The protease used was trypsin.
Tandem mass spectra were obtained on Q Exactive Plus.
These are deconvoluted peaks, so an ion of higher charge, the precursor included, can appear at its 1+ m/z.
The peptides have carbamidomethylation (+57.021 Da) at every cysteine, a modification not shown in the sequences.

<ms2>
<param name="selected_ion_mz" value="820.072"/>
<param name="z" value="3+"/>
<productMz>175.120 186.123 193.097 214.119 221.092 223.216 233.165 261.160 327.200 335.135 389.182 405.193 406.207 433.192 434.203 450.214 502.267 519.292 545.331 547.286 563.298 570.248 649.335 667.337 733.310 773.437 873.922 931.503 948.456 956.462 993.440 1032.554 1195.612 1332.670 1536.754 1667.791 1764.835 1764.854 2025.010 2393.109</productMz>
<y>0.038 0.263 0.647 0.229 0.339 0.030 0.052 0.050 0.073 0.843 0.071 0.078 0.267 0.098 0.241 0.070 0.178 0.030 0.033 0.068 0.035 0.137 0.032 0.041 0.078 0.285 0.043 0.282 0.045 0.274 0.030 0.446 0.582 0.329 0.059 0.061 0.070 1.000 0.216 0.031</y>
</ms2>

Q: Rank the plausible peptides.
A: GYNVLFPMGFHYTGTPILGMSR - 99%

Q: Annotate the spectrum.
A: 175.120 (y1), 450.214 (y4), 563.298 (y5), 773.437 (y7), 931.503 (y9), 1032.554 (y10), 1195.612 (y11), 1332.670 (y12), 1536.754 (y14), 1667.791 (y15), 1764.854 (y16), 956.462 (y17++), 2025.010 (y18), 221.092 (b2), 335.135 (b3), 434.203 (b4), 547.286 (b5), 948.456 (b17++), 433.192 (y4-NH3), 873.922 (y16-H2O++), 1764.835 (b16-H2O), 193.097 (a2), 406.207 (a4), 519.292 (a5), 186.123 (int. NV-CO), 214.119 (int. NV), 233.165 (int. LF-CO), 261.160 (int. LF), 327.200 (int. NVL), 389.182 (int. LGMS), 570.248 (int. PMGFH), 733.310 (int. PMGFHY)